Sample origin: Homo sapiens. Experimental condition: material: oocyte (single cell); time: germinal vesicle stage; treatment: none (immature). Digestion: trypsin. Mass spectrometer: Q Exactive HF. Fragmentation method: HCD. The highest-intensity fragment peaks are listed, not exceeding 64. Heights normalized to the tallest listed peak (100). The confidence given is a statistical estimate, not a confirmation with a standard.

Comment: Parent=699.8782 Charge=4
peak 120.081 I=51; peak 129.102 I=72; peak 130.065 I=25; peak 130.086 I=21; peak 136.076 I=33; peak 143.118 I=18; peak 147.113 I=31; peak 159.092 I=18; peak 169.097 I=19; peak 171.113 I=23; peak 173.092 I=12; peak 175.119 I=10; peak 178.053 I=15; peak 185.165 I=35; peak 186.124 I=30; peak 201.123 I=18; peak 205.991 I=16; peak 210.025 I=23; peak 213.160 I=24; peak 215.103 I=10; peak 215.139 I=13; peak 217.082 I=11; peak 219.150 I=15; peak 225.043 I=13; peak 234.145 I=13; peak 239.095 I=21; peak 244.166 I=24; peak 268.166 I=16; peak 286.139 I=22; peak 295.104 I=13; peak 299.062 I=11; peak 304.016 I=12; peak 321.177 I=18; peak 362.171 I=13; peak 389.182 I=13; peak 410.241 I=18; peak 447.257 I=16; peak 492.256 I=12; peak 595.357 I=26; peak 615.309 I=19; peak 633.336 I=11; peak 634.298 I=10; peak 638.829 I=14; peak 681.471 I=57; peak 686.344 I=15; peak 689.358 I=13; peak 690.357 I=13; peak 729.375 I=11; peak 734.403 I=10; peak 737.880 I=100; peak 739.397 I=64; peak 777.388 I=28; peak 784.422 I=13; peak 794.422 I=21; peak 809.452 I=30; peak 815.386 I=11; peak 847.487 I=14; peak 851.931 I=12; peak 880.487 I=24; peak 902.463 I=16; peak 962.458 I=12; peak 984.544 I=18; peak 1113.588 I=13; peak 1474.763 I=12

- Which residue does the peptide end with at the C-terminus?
  Lysine (K).

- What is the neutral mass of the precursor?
  Using (m/z − 1.00728) × 4, the mass is 2795.484 Da.

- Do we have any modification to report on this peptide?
  Nope.

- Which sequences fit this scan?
  GKPAVAALGDLTDLPTYEHIQTALSSK, probability 99%

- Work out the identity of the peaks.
  - y13^2+, 737.880
- y1-18, 129.102
- immonium Y, 136.076
- y1, 147.113
- b2, 186.124
- b7, 595.357
- b10, 880.487
- internal LGD, 286.139
- y1-17, 130.086
- y14^2+, 794.422
- b2-17, 169.097
- internal PAVAA, 410.241
- y9, 984.544
- y3, 321.177
- y16^2+, 902.463
- internal PAV, 268.166
- y11^2+, 638.829
- y8, 847.487
- internal PTY, 362.171
- y2, 234.145
- y12^2+, 689.358
- y10, 1113.588
- y13, 1474.763
- y15^2+, 851.931
- y13^3+, 492.256
- y7, 734.403

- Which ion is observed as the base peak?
  m/z 737.880 corresponds to y13^2+, i.e. the last 13 residues (PTYEHIQTALSSK), charge 2+.

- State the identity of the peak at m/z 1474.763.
  It is y13 at m/z 1474.763: the last 13 residues (PTYEHIQTALSSK), charge 1+.

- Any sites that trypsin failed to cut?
  The peptide contains none.

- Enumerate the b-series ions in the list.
  b2, b7 and b10.